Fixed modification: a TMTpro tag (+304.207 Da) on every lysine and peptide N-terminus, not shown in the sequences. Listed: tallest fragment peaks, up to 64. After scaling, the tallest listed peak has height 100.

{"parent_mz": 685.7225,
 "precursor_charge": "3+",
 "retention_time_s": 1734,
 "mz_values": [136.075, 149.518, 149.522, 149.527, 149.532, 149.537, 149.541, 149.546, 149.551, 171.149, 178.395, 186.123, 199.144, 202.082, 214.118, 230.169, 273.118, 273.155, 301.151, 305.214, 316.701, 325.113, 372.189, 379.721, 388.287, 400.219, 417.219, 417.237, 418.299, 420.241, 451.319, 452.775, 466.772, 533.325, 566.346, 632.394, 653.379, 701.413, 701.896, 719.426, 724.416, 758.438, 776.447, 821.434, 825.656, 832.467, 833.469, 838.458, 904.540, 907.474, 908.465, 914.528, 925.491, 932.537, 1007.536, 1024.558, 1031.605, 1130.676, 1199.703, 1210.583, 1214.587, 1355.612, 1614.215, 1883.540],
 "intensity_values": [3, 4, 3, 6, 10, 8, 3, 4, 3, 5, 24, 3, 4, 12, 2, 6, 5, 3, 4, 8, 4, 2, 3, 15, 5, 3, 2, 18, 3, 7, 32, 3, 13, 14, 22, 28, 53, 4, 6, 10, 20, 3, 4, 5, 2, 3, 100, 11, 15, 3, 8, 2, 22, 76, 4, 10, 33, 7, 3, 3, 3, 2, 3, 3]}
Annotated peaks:
171.149  internal VV-CO
199.144  internal VV
202.082  internal SN
214.118  internal GGV
273.118  internal SNA
301.151  internal VSN
305.214  tag ion
372.189  internal VSNA
400.219  internal VVSN
420.241  b1
451.319  y1
533.325  b2
566.346  y2
632.394  b3
653.379  y3
701.413  b4-H2O
719.426  b4
724.416  y4
758.438  b5-H2O
776.447  b5
821.434  y5-NH3
833.469  b6
838.458  y5
904.540  a7
907.474  y6-H2O
908.465  y6-NH3
914.528  b7-H2O
925.491  y6
932.537  b7
1007.536  y7-NH3
1024.558  y7
1031.605  b8
1130.676  b9
1199.703  b10-H2O
Assignment: DLVSGGVVVSNASDK (confidence 0.99)
Mods: only the fixed ones | Chemical formula: C76[13C]14H153N19[15N]4O30 | Theoretical neutral mass: 2054.1505 Da | Error: -2.3 ppm | Neutral mass: 2054.146 Da

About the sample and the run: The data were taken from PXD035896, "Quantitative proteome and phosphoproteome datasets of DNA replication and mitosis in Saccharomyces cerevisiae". The material is from Saccharomyces cerevisiae. The digestion used trypsin. For these spectra the fragmentation method was HCD.